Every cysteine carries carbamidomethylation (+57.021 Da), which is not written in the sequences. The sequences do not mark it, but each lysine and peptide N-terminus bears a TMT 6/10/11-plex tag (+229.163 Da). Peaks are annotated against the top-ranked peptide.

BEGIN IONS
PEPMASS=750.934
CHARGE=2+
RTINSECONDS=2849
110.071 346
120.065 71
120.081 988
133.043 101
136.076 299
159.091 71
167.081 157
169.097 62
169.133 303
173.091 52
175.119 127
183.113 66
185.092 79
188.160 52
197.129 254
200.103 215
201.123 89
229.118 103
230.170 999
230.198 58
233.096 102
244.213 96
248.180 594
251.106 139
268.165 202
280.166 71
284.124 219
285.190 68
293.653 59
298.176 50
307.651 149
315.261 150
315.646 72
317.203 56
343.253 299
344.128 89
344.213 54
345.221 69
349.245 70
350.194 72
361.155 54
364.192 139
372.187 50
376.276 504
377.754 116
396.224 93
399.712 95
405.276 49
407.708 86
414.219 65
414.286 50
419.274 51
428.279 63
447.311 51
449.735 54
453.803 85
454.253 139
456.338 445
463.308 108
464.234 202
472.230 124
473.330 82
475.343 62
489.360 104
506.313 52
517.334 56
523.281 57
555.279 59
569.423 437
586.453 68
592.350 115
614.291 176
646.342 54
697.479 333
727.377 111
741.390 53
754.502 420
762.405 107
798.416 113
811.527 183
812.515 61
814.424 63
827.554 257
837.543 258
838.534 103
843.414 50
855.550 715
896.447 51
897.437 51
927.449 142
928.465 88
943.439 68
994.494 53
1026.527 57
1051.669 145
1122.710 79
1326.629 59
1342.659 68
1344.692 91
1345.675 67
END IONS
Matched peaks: 120.065 -> y1, 251.106 -> y2, 343.253 -> b1, 456.338 -> b2, 569.423 -> b3, 697.479 -> b4, 754.502 -> b5, 855.550 -> b6, 1051.669 -> b8, 1122.710 -> b9, 233.096 -> y2-H2O, 361.155 -> y3-H2O, 837.543 -> b6-H2O, 315.261 -> a1, 827.554 -> a6, 268.165 -> PVA internal, 280.166 -> TPV-H2O internal, 298.176 -> TPV internal, 396.224 -> PVAQ internal, 230.170 -> whole tag
Likeliest peptide: ILLQGTPVAQMT, firm
Formula: C64[13C]4H118N15[15N]O19S | Calculated monoisotopic mass: 1499.8584 Da | Explained intensity: 36% | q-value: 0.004 | Precursor neutral mass: 1499.853 Da | Specificity: one end was not made by the enzyme

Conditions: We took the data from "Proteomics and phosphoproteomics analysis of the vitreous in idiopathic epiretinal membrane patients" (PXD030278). Biological source: Homo sapiens. Sample details: material: vitreous humor. Proteolysis: trypsin. Which instrument and fragmentation? Orbitrap Exploris 480 and HCD.